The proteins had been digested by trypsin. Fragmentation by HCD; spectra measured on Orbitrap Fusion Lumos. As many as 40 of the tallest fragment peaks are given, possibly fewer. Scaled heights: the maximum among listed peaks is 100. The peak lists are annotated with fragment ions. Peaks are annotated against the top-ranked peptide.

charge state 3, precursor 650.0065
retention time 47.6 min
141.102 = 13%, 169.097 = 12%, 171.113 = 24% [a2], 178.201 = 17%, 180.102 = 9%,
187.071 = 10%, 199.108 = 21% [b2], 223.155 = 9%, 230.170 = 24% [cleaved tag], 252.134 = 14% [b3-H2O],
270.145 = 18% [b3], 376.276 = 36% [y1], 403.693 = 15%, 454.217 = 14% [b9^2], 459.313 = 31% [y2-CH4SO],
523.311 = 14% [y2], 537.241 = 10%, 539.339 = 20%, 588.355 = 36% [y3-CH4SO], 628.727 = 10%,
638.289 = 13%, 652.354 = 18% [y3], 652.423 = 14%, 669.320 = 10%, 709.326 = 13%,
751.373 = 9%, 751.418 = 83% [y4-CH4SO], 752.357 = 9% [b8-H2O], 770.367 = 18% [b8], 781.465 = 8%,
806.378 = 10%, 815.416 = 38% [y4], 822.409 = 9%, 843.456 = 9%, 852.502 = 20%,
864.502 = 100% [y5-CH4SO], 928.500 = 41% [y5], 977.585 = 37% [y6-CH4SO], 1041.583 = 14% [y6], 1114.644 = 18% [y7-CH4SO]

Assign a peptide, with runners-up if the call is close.
1) TPATAEAQHIIYEM(ox)K(tmt): firm

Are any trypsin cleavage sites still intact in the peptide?
There are none.

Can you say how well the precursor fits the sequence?
The calculated m/z is 650.0064, so the error is +0.1 ppm.

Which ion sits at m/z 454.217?
Ion: b9^2. m/z: 454.217. Corresponds to the first 9 residues (TPATAEAQH), charge 2+.